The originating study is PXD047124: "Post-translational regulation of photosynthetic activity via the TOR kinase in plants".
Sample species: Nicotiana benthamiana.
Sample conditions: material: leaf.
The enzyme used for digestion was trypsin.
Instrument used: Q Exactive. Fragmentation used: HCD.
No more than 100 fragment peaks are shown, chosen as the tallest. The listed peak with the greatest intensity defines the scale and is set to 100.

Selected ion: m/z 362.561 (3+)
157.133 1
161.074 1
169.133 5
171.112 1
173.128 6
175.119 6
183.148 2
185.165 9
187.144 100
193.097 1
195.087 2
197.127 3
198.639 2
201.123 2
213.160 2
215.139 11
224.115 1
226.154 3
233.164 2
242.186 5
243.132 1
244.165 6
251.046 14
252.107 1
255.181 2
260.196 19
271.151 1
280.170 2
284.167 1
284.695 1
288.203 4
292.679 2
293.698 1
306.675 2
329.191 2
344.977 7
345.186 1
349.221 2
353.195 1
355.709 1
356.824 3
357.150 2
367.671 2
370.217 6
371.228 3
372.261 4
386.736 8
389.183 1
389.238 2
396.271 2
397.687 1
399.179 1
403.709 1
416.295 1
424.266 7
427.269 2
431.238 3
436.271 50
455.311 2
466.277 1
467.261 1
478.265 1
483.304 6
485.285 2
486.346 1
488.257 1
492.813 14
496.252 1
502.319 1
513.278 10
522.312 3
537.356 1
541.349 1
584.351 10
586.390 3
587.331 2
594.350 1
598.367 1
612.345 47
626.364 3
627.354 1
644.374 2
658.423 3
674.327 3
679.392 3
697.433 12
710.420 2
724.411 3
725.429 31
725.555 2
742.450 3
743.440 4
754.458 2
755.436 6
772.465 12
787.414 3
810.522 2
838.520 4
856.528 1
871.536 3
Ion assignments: y2 260.196; y3 389.238; y4 502.319; y5 658.423; y6 772.465; y6^2 386.736; y7 871.536; y7^2 436.271; y8^2 492.813; b2 215.139; b5 584.351; b5^2 292.679; b6 697.433; b6^2 349.221; y2-18 242.186; y3-18 371.228; y6-18 754.458; y6-17 755.436; y7-18^2 427.269; b2-18 197.127; b5-17^2 284.167; a2 187.144; int. LV-28 185.165; int. LV 213.160; int. IE 243.132; int. NR 271.151; int. VNR 370.217; int. LVNR 483.304; int. NRIE 513.278
Rank 1: TLVNRIELK
Confidence in the match: 99%
Not ruled out: nothing close
Mods: none; Molecular formula: C48H88N14O14; Theoretical neutral mass: 1084.6604 Da; Matched intensity: 55%; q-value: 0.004